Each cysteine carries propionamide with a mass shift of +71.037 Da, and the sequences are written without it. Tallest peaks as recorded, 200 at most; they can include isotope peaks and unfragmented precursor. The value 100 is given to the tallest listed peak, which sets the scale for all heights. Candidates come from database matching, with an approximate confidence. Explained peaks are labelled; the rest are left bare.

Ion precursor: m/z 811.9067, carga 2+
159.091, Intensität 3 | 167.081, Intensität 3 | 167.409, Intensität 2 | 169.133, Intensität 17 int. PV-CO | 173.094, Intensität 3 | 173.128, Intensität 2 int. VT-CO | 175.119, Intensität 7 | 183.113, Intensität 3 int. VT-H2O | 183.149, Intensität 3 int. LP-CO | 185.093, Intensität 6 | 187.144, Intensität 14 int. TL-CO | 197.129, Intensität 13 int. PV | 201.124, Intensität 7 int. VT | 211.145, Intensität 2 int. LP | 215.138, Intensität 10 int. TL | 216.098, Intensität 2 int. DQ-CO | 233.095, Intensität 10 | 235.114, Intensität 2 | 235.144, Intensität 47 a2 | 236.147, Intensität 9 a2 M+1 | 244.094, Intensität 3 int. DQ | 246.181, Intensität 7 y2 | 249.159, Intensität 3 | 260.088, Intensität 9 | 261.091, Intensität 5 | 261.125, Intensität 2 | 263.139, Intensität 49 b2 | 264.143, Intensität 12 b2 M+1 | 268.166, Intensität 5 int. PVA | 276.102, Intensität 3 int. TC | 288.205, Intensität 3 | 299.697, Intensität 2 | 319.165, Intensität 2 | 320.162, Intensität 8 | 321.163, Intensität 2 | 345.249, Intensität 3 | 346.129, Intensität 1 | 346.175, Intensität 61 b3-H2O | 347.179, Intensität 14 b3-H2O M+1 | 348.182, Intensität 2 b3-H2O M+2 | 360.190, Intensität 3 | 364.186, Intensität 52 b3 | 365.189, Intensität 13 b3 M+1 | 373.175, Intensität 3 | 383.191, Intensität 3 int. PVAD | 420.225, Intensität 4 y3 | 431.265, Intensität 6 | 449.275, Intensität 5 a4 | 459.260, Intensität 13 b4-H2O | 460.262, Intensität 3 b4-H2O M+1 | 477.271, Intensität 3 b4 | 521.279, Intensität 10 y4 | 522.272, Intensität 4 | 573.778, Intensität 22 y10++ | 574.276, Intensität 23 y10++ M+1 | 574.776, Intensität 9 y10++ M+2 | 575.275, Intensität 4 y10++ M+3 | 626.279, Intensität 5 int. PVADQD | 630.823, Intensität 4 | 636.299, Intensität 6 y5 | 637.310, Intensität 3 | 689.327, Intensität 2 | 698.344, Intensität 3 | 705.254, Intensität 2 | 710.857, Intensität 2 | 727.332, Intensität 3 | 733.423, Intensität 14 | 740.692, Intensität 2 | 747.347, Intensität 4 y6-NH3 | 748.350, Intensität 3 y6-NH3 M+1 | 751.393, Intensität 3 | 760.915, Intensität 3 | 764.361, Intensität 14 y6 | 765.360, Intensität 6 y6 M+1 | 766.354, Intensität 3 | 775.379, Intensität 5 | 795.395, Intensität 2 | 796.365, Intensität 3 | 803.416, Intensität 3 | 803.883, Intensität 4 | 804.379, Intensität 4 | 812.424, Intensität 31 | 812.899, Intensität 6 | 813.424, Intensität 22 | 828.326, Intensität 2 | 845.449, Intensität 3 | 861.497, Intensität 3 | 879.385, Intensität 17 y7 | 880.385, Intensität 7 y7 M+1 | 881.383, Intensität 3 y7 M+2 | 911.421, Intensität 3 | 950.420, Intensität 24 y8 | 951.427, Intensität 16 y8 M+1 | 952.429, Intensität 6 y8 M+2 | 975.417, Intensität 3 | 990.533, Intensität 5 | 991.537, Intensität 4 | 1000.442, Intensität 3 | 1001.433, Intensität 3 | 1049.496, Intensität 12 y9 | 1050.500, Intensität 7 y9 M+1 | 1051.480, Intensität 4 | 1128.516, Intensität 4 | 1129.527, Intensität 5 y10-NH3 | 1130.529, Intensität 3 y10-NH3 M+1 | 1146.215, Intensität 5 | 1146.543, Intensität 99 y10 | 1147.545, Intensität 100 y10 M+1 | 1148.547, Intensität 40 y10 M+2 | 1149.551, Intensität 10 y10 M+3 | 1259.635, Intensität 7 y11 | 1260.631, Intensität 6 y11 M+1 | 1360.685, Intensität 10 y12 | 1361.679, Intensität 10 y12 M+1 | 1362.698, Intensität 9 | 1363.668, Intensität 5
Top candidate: YVTLPVADQDTCVK
Match probability: 99%
Modified residues: only the fixed ones
Elemental formula: C71H115N17O24S
Theoretical neutral mass: 1621.8022 Da
Cleavages seen: 11 of 13
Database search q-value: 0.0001
Observed mass: 1621.799 Da

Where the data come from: Digestion was done with trypsin. Peptides were fragmented with HCD and the spectra were recorded on Orbitrap Exploris 240.